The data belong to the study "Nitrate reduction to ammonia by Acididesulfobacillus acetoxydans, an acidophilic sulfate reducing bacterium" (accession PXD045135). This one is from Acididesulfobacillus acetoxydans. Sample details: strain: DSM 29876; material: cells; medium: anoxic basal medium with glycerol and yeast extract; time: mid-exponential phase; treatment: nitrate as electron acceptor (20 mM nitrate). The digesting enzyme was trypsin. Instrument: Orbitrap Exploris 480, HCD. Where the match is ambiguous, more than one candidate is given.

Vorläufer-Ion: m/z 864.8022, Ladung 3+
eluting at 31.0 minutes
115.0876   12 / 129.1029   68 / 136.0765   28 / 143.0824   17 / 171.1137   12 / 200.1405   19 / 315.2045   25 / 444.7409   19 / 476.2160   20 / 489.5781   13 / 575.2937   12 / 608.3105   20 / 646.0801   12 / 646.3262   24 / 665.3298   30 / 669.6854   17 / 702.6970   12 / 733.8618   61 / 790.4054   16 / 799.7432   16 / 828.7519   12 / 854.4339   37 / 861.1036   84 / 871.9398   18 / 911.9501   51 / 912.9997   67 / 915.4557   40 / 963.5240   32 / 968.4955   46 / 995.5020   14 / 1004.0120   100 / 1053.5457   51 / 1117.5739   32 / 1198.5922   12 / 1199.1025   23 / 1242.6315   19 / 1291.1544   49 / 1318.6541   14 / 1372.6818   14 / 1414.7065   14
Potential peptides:
* VASYFVTPGPVVYIVDKDGHVTTK 0.60
Matched peaks: 129.10 = y1-H2O | 913.00 = y17++ | 963.52 = y18++ | 136.08 = imm. Y | 995.50 = b19-H2O++ | 171.11 = b2